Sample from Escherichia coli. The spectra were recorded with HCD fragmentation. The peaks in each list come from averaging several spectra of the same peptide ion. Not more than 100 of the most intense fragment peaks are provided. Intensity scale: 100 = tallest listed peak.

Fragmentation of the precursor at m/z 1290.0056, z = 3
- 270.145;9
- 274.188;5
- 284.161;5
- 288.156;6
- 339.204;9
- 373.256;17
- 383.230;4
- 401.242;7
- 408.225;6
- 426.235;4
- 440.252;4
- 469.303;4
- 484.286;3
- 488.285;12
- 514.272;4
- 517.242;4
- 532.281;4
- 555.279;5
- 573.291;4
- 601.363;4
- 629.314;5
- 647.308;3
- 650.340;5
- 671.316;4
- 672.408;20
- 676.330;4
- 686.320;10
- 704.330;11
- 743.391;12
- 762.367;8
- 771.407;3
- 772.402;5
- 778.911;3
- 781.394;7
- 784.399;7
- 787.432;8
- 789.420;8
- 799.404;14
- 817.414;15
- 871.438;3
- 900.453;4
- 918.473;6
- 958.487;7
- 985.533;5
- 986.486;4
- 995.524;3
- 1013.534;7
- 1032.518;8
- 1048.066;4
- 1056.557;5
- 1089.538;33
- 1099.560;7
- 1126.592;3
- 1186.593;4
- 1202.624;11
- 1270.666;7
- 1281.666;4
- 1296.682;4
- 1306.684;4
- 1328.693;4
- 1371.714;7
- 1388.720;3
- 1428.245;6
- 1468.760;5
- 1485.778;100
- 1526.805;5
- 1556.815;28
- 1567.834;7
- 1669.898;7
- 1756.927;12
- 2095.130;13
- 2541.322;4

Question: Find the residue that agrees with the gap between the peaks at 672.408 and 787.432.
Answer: The step is 115.024; aspartate (D) has residue mass 115.027 and matches it.

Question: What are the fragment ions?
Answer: [(1485.78, "y14"), (1089.54, "y10"), (1556.82, "y15"), (672.41, "y6"), (373.26, "y3"), (817.41, "b8"), (799.40, "b8-H2O"), (2095.13, "y20"), (1756.93, "y17"), (488.29, "y4"), (743.39, "y14++"), (1202.62, "y11"), (704.33, "b7"), (686.32, "b7-H2O"), (339.20, "internal PQL"), (270.15, "b3-H2O"), (789.42, "a8"), (787.43, "y7"), (1032.52, "y9"), (1013.53, "b10"), (401.24, "b4"), (1669.90, "y16"), (1270.67, "y24++"), (288.16, "b3"), (1428.25, "y27++"), (918.47, "y8"), (284.16, "internal PVS"), (274.19, "y2"), (985.53, "a10"), (1468.76, "y14-NH3"), (671.32, "internal PYGQPQ"), (601.36, "y5"), (532.28, "b5"), (1048.07, "y20++"), (426.24, "internal PQLS"), (676.33, "a7"), (1328.69, "b13"), (514.27, "b5-H2O"), (383.23, "b4-H2O"), (1388.72, "y13"), (647.31, "b6"), (995.52, "b10-H2O"), (778.91, "y15++")]

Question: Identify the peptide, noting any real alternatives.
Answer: STVLMDGIPVPFAPYGQPQLSLAPVSLGNMDAIDVVR (0.99)

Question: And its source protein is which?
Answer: Fe(3+) dicitrate transport protein FecA (fecA, P13036), residues 193 to 229.

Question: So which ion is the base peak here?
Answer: The ion y14 accounts for m/z 1485.778: the last 14 residues (PVSLGNMDAIDVVR), charge 1+.

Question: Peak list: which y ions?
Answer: y2, y3, y4, y5, y6, y7, y8, y9, y10, y11, y13, y14, y15, y16, y17, y20, y24 and y27.